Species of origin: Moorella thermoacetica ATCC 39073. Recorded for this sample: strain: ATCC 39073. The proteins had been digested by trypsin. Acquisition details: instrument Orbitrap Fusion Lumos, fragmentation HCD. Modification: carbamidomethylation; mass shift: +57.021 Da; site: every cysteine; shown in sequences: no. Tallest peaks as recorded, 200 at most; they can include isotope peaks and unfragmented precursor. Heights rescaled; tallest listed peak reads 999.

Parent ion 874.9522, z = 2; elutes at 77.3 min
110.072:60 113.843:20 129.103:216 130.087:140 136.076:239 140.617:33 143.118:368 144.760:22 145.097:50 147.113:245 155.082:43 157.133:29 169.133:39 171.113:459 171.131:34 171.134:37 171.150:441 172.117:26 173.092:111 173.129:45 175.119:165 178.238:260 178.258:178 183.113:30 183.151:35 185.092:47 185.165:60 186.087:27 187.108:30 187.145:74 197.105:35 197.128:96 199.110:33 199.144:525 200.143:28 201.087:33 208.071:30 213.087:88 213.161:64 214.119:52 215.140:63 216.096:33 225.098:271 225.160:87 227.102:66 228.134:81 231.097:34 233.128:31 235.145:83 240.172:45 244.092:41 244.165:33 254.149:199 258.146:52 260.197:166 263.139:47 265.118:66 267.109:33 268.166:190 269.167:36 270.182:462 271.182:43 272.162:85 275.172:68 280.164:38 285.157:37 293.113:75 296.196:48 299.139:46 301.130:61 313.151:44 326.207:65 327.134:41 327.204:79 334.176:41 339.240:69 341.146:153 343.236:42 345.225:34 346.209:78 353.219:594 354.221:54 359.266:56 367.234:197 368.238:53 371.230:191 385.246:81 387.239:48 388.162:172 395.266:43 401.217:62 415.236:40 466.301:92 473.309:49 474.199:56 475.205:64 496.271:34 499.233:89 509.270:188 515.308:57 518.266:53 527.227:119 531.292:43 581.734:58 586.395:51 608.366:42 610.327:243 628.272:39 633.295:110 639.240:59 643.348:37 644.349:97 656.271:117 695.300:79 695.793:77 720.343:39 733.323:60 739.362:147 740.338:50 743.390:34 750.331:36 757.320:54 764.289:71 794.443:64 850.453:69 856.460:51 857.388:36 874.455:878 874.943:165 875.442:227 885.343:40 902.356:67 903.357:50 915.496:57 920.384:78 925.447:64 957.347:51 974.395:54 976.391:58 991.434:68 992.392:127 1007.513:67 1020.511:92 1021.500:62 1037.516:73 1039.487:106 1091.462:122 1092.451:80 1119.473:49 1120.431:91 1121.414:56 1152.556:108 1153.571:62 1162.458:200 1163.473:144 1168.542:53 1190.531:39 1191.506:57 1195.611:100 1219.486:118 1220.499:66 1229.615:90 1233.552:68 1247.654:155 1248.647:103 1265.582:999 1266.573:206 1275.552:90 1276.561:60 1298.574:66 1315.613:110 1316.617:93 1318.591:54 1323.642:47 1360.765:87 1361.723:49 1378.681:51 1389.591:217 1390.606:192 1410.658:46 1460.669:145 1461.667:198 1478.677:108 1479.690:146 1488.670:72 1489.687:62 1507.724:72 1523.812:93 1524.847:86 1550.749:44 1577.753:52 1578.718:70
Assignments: 147.113 -> y1, 275.172 -> y2, 346.209 -> y3, 509.270 -> y4, 610.327 -> y5, 739.362 -> y6, 925.447 -> y7, 1039.487 -> y8, 1265.582 -> y10, 633.295 -> y10++, 1550.749 -> y13, 199.144 -> b2, 270.182 -> b3, 371.230 -> b4, 129.103 -> y1-H2O, 130.087 -> y1-NH3, 258.146 -> y2-NH3, 353.219 -> b4-H2O, 466.301 -> b5-H2O, 171.150 -> a2, 343.236 -> a4, 874.943 -> parent++, 254.149 -> int. VAT-H2O, 272.162 -> int. VAT, 341.146 -> int. PEN, 385.246 -> int. VATI, 527.227 -> int. PENW, 656.271 -> int. PENWE, 757.320 -> int. PENWET, 136.076 -> immonium Y, 354.221 -> b4-H2O isotope, 875.442 -> parent++ isotope
Candidates, best first: {"VVATIPENWETYAQK": "very likely, 90%"}
Modified residues: none
Precursor mass error: +6.7 ppm
Explained intensity: 33%
Backbone bonds with an ion: 12 of 14
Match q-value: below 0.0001